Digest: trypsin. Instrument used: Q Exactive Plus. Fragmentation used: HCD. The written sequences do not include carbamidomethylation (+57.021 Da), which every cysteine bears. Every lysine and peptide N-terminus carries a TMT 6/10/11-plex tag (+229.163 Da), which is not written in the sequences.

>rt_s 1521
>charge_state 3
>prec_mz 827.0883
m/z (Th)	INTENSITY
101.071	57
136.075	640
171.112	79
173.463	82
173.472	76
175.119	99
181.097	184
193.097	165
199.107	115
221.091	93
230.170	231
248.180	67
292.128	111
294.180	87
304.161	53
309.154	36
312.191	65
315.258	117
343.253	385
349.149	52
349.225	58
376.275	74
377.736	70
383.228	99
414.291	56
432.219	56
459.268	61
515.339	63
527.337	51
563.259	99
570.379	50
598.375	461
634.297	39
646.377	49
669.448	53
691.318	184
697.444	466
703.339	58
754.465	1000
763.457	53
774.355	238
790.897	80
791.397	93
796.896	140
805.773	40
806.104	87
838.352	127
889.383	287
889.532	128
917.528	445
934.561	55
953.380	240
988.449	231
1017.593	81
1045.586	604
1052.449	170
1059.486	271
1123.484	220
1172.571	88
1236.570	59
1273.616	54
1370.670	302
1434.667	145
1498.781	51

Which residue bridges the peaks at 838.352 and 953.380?
For a gap of 115.028, the match is aspartate (D), with residue mass 115.027.

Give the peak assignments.
101.071 [Imm-Q], 136.075 [Imm-Y], 171.112 [int AV], 175.119 [y1], 181.097 [int PT-H2O], 193.097 [int GY-CO], 199.107 [int PT], 221.091 [int GY], 230.170 [tag ion], 292.128 [int YQ], 294.180 [int PTL-H2O], 304.161 [y2], 312.191 [int PTL], 315.258 [a1], 343.253 [b1], 349.149 [int GYQ], 383.228 [int PTLA], 432.219 [y3], 527.337 [b3], 563.259 [y4], 570.379 [a4], 598.375 [b4], 634.297 [y5], 669.448 [a5], 691.318 [y6], 697.444 [b5], 754.465 [b6], 774.355 [y7-CH4SO], 838.352 [y7], 889.383 [y8-CH4SO], 889.532 [a7], 917.528 [b7], 953.380 [y8], 988.449 [y9-CH4SO], 1017.593 [a8], 1045.586 [b8], 1052.449 [y9], 1059.486 [y10-CH4SO], 1123.484 [y10], 1172.571 [y11-CH4SO], 1236.570 [y11], 1273.616 [y12-CH4SO], 1370.670 [y13-CH4SO], 1434.667 [y13]

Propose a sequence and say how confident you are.
IPSAVGYQPTLAVDM(+15.99)GAMQER (99%)

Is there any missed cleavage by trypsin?
No missed sites.

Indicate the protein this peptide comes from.
ATP synthase subunit beta (CTHT_0006240, G0RYC9, Chaetomium thermophilum), residues 317 to 337.